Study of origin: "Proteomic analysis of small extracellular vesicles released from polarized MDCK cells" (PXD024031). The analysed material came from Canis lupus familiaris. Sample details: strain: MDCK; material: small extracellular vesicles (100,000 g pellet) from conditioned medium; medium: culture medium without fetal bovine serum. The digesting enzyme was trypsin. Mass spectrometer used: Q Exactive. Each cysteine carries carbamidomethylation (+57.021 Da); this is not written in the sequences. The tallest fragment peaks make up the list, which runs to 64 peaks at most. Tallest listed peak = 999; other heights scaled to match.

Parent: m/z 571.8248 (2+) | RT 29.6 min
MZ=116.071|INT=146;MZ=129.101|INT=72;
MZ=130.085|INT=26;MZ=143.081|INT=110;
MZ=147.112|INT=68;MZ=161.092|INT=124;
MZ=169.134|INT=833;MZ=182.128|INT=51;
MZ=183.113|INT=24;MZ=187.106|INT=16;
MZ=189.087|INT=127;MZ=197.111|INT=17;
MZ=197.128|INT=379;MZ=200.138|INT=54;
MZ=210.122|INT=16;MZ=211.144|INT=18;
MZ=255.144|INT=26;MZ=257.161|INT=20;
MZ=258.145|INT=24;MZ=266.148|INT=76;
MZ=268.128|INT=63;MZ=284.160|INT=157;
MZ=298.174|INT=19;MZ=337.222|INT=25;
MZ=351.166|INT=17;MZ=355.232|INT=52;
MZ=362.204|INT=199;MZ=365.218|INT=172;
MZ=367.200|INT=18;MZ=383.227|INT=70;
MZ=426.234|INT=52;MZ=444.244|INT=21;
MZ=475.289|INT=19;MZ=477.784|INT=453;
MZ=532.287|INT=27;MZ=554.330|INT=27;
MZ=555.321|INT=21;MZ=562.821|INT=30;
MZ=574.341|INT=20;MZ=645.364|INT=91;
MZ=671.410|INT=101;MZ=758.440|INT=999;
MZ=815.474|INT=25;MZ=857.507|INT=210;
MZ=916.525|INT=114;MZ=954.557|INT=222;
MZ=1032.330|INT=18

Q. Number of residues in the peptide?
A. 11 residues in total.

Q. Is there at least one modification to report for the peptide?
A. No, there is none to report.

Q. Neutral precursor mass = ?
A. Using (m/z − 1.00728) × 2, the mass is 1141.635 Da.

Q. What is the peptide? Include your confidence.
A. STPVSVPISQK
Probability correct: 0.99

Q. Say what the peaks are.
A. y1+ (147.112) | y3+ (362.204) | y4+ (475.289) | y6+ (671.410) | y7+ (758.440) | y8+ (857.507) | y9+ (954.557) | y9++ (477.784) | b2+ (189.087) | y1-H2O+ (129.101) | y1-NH3+ (130.085) | y2-H2O+ (257.161) | y5-H2O+ (554.330) | b3-H2O+ (268.128) | b4-H2O+ (367.200) | a2+ (161.092) | a3+ (258.145) | precursor-H2O++ (562.821) | internal PV-CO (169.134) | internal VS (187.106) | internal PV (197.128) | internal PI (211.144) | internal PVS-H2O (266.148) | internal PVS (284.160) | internal TPV (298.174) | internal PVSV (383.227) | internal PISQ (426.234)
Apparently also in the isolation window: QVTGIITQGAR (2+), giving y5+ (532.287) | y6+ (645.364) | y8+ (815.474) | y9+ (916.525)